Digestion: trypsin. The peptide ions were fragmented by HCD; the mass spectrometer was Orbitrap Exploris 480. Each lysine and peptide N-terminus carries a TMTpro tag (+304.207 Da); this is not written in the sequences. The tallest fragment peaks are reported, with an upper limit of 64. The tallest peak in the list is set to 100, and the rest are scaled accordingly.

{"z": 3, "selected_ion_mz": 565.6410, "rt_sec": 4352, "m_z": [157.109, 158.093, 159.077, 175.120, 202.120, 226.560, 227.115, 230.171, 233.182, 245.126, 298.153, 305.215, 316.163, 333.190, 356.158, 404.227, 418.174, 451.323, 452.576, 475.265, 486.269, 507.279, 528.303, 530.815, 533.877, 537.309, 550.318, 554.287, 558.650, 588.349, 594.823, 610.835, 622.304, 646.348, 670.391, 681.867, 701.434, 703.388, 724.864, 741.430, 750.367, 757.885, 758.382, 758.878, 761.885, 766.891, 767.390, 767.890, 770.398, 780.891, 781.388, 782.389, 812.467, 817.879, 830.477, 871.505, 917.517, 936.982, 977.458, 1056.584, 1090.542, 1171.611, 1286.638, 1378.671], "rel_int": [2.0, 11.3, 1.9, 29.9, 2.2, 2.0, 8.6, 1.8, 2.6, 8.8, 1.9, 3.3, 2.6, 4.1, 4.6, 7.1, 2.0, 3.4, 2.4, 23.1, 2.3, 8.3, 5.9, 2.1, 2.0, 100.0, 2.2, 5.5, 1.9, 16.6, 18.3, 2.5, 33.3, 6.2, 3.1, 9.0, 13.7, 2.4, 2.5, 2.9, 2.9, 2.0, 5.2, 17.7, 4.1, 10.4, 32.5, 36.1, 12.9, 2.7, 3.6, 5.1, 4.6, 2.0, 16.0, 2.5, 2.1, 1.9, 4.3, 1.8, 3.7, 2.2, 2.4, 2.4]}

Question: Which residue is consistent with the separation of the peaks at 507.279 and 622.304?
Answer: With a residue mass of 115.027, aspartate (D) matches the gap of 115.025.

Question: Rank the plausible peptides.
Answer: SDDSRELIAAASR
Confidence: almost certain
Alternatives: none close

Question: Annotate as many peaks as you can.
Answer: y1 = 175.12, y3 = 333.19, y4 = 404.23, y5 = 475.27, y6 = 588.35, y7 = 701.43, y8 = 830.48, y10(2+) = 537.31, y11(2+) = 594.82, b2 = 507.28, b3 = 622.30, b7(2+) = 554.29, b8(2+) = 610.84, b9(2+) = 646.35, b10(2+) = 681.87, y1-18 = 157.11, y1-17 = 158.09, y2-17 = 245.13, y3-17 = 316.16, y8-18 = 812.47, y10-17 = 1056.58, y10-18(2+) = 528.30, y11-17 = 1171.61, y12-17 = 1286.64, b6-17 = 977.46, b7-17 = 1090.54, internal-AS = 159.08, internal-SREL = 486.27, cleaved tag = 305.22

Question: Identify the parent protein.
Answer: Metabotropic glutamate receptor 3 (Grm3, Q9QYS2), residues 278 to 290.